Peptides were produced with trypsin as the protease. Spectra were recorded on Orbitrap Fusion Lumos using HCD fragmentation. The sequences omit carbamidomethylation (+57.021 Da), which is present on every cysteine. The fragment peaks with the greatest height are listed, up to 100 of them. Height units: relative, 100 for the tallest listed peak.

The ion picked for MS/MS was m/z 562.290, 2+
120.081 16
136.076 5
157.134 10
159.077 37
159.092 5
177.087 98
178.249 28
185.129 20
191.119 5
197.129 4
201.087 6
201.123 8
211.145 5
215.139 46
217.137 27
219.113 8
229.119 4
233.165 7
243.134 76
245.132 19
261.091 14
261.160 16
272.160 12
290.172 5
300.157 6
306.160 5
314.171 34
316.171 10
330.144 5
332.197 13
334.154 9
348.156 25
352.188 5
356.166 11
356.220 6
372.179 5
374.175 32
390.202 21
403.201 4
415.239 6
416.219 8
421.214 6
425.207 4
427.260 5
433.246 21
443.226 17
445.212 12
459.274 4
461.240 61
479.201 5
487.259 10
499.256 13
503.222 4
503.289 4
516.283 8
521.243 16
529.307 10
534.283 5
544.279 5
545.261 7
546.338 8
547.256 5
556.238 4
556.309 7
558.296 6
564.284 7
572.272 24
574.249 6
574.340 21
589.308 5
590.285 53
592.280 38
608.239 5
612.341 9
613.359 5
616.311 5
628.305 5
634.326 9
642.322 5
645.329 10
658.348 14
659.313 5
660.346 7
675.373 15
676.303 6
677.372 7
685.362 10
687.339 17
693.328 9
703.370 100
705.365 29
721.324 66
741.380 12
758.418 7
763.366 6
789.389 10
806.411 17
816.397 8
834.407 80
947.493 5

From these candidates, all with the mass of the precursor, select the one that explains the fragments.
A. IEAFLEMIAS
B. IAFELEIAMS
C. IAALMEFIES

(A)
Series b and y, matched ions: 9 for A, 5 for B and 1 for C.

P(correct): 0.95
Fragment assignments: 120.081 is Imm-F, 157.134 is internal IA-CO, 159.077 is y2-H2O, 177.087 is y2, 185.129 is internal IA, 191.119 is internal AF-CO, 201.087 is internal EA, 215.139 is a2, 217.137 is internal MI-CO, 219.113 is internal AF, 233.165 is internal FL-CO, 243.134 is b2, 245.132 is internal MI, 261.091 is internal EM, 261.160 is internal FL, 272.160 is y3-H2O, 290.172 is y3, 314.171 is b3, 316.171 is internal MIA, 330.144 is internal EAF-H2O, 332.197 is internal AFL, 348.156 is internal EAF, 356.166 is internal LEM-H2O, 374.175 is internal LEM, 390.202 is internal FLE, 403.201 is y4-H2O, 421.214 is y4, 433.246 is a4, 443.226 is b4-H2O, 445.212 is internal EMIA, 461.240 is b4, 487.259 is internal LEMI, 521.243 is internal FLEM, 556.309 is b5-H2O, 645.329 is y6-H2O, 675.373 is a6, 685.362 is b6-H2O, 703.370 is b6, 806.411 is a7, 816.397 is b7-H2O, 834.407 is b7, 947.493 is b8